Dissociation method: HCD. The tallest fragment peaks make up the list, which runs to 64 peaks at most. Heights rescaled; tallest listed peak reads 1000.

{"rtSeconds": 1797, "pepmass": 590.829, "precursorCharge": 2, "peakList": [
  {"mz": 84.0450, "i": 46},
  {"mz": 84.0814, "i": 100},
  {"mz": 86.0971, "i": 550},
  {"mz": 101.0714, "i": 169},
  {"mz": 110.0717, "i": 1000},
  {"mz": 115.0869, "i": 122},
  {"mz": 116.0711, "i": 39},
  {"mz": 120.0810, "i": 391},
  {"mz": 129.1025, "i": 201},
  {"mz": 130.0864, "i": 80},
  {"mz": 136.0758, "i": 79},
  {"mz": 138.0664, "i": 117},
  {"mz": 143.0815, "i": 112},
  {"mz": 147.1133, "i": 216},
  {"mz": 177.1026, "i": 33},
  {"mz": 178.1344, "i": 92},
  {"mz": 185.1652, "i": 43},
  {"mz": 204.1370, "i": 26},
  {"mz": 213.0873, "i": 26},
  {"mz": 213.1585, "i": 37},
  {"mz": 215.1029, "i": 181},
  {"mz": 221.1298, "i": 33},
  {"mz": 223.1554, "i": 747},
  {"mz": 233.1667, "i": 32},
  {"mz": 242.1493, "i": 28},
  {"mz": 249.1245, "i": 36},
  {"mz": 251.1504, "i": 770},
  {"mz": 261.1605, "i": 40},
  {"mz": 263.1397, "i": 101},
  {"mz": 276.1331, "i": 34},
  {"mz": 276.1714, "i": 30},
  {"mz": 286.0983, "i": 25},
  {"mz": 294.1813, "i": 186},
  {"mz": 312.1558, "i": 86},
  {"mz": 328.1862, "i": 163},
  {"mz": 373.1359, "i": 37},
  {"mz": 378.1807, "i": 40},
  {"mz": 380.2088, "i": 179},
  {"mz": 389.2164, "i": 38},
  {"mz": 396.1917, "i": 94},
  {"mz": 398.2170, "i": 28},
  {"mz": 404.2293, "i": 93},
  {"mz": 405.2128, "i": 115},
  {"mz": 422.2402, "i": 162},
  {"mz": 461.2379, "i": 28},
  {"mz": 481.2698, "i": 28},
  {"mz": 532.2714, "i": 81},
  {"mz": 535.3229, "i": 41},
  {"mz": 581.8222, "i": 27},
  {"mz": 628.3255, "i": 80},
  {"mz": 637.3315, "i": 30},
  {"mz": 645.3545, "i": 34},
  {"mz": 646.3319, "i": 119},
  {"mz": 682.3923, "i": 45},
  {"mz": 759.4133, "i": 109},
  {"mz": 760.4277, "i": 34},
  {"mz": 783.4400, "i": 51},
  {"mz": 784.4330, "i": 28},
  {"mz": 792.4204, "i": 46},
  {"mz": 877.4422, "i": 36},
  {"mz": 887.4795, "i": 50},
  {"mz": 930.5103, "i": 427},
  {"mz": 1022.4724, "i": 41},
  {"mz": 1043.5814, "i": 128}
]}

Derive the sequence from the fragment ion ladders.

A neutral mass of 1179.643 Da follows from the precursor at m/z 590.829 with charge 2+.

Beginning at water plus a proton (19.018), read the y ions from the C-terminus:
y1 147.1133: +128.0955 = K
y2 294.1813: +147.0680 = F
y3 422.2402: +128.0589 = Q
y4 535.3229: +113.0827 = L/I
y5 682.3923: +147.0694 = F
y6 783.4400: +101.0477 = T
y7 930.5103: +147.0703 = F
y8 1043.5814: +113.0711 = L/I
Subtracting the last y ion from MH+: 137.07 = H

b series from the N-terminal end, starting value H+ (1.007):
b2 251.1504: +250.1431 = a gap that fits H + L/I (order open)
b3 398.2170: +147.0666 = F
b5 646.3319: +248.1149 = a gap that fits F + T (order open)
b6 759.4133: +113.0814 = L/I
b7 887.4795: +128.0662 = Q
MH+ less water exceeds the last b ion by 275.16, corresponding to a gap that fits F + K (order open)

Answer: the peptide is HLFTFIQFK, with calculated mass 1179.644 Da. The ladders do not distinguish L from I.

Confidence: secure
Ions assigned:
| m/z | ion |
|---|---|
| 84.05 | imm Q-NH3 |
| 84.08 | imm K-NH3 |
| 86.10 | imm L/I |
| 101.07 | imm Q |
| 110.07 | imm H |
| 120.08 | imm F |
| 129.10 | y1-H2O |
| 130.09 | y1-NH3 |
| 147.11 | y1 |
| 221.13 | internal-FT-CO |
| 223.16 | a2 |
| 233.17 | internal-LF-CO |
| 242.15 | internal-IQ |
| 249.12 | internal-FT |
| 251.15 | b2 |
| 261.16 | internal-LF |
| 276.13 | internal-QF |
| 276.17 | y2-H2O |
| 294.18 | y2 |
| 378.18 | internal-FTF-H2O |
| 380.21 | b6^2+ |
| 389.22 | internal-FIQ |
| 396.19 | internal-FTF |
| 398.22 | b3 |
| 404.23 | y3-H2O |
| 405.21 | y3-NH3 |
| 422.24 | y3 |
| 535.32 | y4 |
| 581.82 | prec-H2O^2+ |
| 628.33 | b5-H2O |
| 646.33 | b5 |
| 682.39 | y5 |
| 759.41 | b6 |
| 783.44 | y6 |
| 887.48 | b7 |
| 930.51 | y7 |
| 1043.58 | y8 |